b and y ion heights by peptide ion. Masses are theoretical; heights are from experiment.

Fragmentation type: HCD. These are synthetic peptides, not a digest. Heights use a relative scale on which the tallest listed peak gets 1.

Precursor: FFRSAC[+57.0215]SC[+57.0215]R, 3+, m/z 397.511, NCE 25
175.119 = 0.04 [y1]
291.610 = 0.03 [y4^2]
305.161 = 0.02 [b5^2]
335.150 = 0.04 [y2]
422.182 = 0.18 [y3]
448.695 = 0.32 [y7^2]
451.245 = 0.01 [b3]
522.229 = 1.00 [y8^2]
538.277 = 0.03 [b4]
582.212 = 0.10 [y4]
609.314 = 0.07 [b5]
653.249 = 0.01 [y5]
740.281 = 0.02 [y6]

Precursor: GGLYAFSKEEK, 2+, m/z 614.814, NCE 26
147.113 = 0.18 [y1]
228.134 = 0.54 [b3]
276.155 = 0.33 [y2]
384.200 = 0.02 [y6^2]
391.198 = 0.19 [b4]
405.198 = 0.09 [y3]
419.719 = 0.08 [y7^2]
462.235 = 0.21 [b5]
501.251 = 0.84 [y8^2]
533.293 = 0.10 [y4]
557.793 = 0.29 [y9^2]
586.303 = 0.13 [y10^2]
609.303 = 0.08 [b6]
620.325 = 0.41 [y5]
696.335 = 0.03 [b7]
767.393 = 0.74 [y6]
824.430 = 0.03 [b8]
838.430 = 1.00 [y7]
953.473 = 0.22 [b9]
1001.494 = 0.44 [y8]
1082.515 = 0.12 [b10]

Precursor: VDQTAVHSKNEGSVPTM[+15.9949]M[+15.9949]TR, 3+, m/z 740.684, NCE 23
215.103 = 0.01 [b2]
343.161 = 0.03 [b3]
384.673 = 0.28 [y6^2]
434.207 = 0.04 [y7^2]
444.209 = 0.03 [b4]
515.246 = 0.04 [b5]
605.297 = 0.11 [b11^2]
614.314 = 0.04 [b6]
627.776 = 0.01 [y11^2]
633.807 = 0.06 [b12^2]
677.323 = 0.11 [b13^2]
726.857 = 1.00 [b14^2]
735.340 = 0.37 [y13^2]
751.373 = 0.03 [b7]
768.338 = 0.87 [y6]
775.384 = 0.01 [b15^2]
803.869 = 0.11 [y14^2]
853.403 = 0.07 [y15^2]
867.406 = 0.04 [y7]
888.922 = 0.05 [y16^2]
939.446 = 0.07 [y17^2]
954.438 = 0.03 [y8]
966.500 = 0.03 [b9]
1011.460 = 0.06 [y9]
1452.708 = 0.05 [b14]

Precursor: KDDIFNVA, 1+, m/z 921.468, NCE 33
244.129 = 0.62 [b2]
359.156 = 0.95 [b3]
472.240 = 0.64 [b4]
619.309 = 1.00 [b5]
733.352 = 0.28 [b6]
832.420 = 0.48 [b7]